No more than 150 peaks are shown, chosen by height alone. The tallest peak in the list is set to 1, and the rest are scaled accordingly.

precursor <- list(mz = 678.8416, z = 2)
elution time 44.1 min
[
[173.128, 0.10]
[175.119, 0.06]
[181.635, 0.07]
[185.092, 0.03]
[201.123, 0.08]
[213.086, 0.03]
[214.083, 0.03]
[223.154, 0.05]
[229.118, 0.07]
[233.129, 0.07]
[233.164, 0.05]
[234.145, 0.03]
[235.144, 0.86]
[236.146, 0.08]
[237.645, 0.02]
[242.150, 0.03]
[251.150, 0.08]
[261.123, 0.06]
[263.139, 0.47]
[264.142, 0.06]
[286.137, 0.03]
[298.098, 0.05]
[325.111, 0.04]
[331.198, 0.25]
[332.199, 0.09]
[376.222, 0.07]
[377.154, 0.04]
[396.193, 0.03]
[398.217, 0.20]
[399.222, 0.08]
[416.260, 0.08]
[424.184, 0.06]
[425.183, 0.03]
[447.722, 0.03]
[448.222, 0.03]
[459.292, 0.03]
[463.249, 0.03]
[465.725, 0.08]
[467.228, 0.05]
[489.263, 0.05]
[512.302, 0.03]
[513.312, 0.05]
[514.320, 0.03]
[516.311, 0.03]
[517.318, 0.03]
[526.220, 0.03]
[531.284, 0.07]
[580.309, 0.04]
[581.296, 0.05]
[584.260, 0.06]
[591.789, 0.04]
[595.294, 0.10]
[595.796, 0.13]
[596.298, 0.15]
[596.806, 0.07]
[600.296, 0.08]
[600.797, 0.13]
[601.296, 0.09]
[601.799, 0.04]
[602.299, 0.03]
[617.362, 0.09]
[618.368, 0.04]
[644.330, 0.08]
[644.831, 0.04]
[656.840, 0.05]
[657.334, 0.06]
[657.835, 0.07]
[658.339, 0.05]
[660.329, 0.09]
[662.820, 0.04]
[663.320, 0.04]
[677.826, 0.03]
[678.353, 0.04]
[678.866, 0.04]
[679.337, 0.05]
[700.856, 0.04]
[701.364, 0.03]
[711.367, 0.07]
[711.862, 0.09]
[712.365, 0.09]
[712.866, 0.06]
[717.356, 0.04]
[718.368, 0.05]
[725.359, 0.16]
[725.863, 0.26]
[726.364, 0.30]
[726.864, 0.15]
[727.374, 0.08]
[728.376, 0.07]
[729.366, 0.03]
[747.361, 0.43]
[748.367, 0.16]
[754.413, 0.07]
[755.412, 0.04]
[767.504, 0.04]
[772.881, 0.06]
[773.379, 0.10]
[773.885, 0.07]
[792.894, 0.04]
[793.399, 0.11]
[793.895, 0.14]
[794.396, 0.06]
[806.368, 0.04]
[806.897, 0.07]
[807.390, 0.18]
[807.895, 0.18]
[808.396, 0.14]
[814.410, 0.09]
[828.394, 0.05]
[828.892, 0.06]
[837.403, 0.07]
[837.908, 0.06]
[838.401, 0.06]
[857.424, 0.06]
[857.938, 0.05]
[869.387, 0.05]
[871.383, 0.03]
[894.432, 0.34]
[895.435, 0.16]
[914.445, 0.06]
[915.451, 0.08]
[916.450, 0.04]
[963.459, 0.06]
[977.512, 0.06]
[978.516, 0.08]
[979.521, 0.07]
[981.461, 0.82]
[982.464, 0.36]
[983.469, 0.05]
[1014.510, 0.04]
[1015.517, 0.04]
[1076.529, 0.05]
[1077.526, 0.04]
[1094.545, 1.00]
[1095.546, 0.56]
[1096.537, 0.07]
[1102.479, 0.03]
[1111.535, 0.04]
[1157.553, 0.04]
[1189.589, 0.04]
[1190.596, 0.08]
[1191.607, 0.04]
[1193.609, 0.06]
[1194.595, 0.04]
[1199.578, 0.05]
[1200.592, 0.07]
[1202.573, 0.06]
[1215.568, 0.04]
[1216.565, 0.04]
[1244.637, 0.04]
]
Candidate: YVLSFSEDQIR
Reliability: confident, 99%
Modified residues: none
Chemical formula: C61H93N15O20
Mass error: -2.6 ppm
Bond coverage: 9 of 10
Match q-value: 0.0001
Organism: Saccharomyces cerevisiae
Measured neutral mass: 1355.669 Da
Peaks accounted for:
ion	m/z
int. LS-CO	173.128
y1	175.119
int. LS	201.123
a2	235.144
a2 isotope	236.146
int. QI	242.150
b2	263.139
b2 isotope	264.142
b3	376.222
y3	416.260
y7++	447.722
y7++ isotope	448.222
b4	463.249
y4	531.284
y5	660.329
y6	747.361
y6 isotope	748.367
y7	894.432
y7 isotope	895.435
y8-H2O	963.459
y8	981.461
y8 isotope	982.464
y8 2nd isotope	983.469
y9-H2O	1076.529
y9-H2O isotope	1077.526
y9	1094.545
y9 isotope	1095.546
y10	1193.609
Apparently also in the isolation window: FLHITDIHPDPYYVEGSSIDAVC[+57.0215]HTGKPSK (5+), giving y2 234.145, y3 331.198, b3 398.217, y4 459.292, y5 516.311, y6 617.362, b6 727.374, y8 914.445, b8 977.512, b10 1189.589, y11 1199.578

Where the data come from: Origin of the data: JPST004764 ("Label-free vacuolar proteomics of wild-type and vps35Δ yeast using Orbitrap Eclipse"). Organism(s): Saccharomyces cerevisiae. The sample: strain: BY4741; material: isolated vacuoles; genotype: vps35 deletion; time: stationary phase. Protein cleavage by trypsin. Mass spectrometer: Orbitrap Eclipse. Fragmentation method: HCD.